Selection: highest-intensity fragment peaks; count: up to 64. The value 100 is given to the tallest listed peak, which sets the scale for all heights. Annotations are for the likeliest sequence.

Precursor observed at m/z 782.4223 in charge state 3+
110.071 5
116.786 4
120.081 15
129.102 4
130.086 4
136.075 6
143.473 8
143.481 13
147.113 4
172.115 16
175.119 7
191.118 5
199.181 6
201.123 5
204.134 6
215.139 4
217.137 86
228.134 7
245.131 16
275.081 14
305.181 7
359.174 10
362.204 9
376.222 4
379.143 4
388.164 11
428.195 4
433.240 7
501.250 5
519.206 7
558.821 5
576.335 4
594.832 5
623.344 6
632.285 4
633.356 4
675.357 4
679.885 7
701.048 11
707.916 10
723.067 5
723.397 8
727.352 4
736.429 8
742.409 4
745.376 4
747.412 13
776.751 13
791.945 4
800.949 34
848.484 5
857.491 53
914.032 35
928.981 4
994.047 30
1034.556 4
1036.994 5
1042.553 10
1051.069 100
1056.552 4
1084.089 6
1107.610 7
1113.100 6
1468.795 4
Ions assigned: y1 = 204.13 | y2 = 305.18 | y3 = 362.20 | y4 = 433.24 | y6 = 633.36 | y10(2+) = 558.82 | y11(2+) = 623.34 | y12(2+) = 679.89 | y13(2+) = 736.43 | y14(2+) = 800.95 | y15(2+) = 857.49 | y16(2+) = 914.03 | y17(2+) = 994.05 | y18(2+) = 1051.07 | y18(3+) = 701.05 | y19(2+) = 1107.61 | b2 = 245.13 | b3 = 359.17 | b4 = 519.21 | b5 = 632.29 | b6 = 745.38 | y14-H2O(2+) = 791.95 | y15-H2O(2+) = 848.48 | y18-NH3(2+) = 1042.55 | a2 = 217.14 | precursor-NH3(3+) = 776.75 | internal TV = 201.12 | internal IN = 228.13 | internal NC(+57.02) = 275.08 | internal INC(+57.02) = 388.16 | internal INC(+57.02)L = 501.25
Top candidate: MINC(+57.02)LLELLELRVDTVAGTK(+57.02)
P(correct): 25%
Not ruled out: MINC(+57.02)LLELLELRVD(+57.02)TVAGTK (prob. 15%); none of these (prob. 60%)
Precursor neutral mass: 2344.245 Da

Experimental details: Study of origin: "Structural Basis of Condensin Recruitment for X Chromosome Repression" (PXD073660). The sample was sourced from Caenorhabditis elegans. The sample: treatment: BS3 cross-linking; dose: 0.5 mM BS3; extract: in-gel trypsin digest of cross-linked bands. Protein digestion was performed with trypsin. The experiment used Orbitrap Ascend as its mass spectrometer.